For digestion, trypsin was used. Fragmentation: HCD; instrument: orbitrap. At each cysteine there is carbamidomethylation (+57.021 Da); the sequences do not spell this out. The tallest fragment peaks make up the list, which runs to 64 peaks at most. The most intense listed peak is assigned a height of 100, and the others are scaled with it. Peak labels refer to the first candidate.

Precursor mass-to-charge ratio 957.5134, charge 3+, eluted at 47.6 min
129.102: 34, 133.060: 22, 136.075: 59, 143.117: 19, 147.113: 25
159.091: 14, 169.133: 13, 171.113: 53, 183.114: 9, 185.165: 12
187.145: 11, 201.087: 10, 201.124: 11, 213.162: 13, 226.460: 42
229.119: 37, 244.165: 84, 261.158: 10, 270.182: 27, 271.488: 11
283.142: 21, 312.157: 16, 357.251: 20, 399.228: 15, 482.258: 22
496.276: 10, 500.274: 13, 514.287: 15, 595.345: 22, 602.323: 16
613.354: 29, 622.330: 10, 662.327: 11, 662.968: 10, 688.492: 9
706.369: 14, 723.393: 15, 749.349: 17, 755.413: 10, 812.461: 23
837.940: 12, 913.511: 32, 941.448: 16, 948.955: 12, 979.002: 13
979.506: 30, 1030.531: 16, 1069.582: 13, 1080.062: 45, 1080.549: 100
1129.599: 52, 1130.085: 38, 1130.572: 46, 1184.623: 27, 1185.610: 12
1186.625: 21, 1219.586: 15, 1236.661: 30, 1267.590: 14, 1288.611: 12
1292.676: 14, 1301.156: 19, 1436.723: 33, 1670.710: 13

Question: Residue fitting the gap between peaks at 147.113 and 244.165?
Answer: Here the gap is 97.052, a match for proline (P) with its residue mass of 97.053.

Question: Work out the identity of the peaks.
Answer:
- y_1, 147.113
- y_2, 244.165
- y_3, 357.251
- y_6, 706.369
- y_9, 979.506
- y_10, 1080.549
- y_14, 1436.723
- y_19++, 979.002
- y_21++, 1080.062
- y_22++, 1129.599
- y_24++, 1236.661
- y_25++, 1301.156
- b_2, 171.113
- b_3, 270.182
- b_4, 399.228
- b_5, 500.274
- b_6, 613.354
- y_1-H2O, 129.102
- y_25-NH3++, 1292.676
- b_5-H2O, 482.258
- b_6-H2O, 595.345
- b_17-NH3++, 837.940
- a_2, 143.117
- internal VT-H2O, 183.114
- internal LV-CO, 185.165
- internal VT, 201.124
- internal LV, 213.162
- internal VE, 229.119
- Y immonium, 136.075

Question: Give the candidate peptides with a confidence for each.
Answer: VAVETLVTTGQVHVAGEVTTTAYADIPK, 99%

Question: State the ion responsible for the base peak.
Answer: m/z 1080.549 is due to y_10, that is, the last 10 residues (TTTAYADIPK), charge 1+.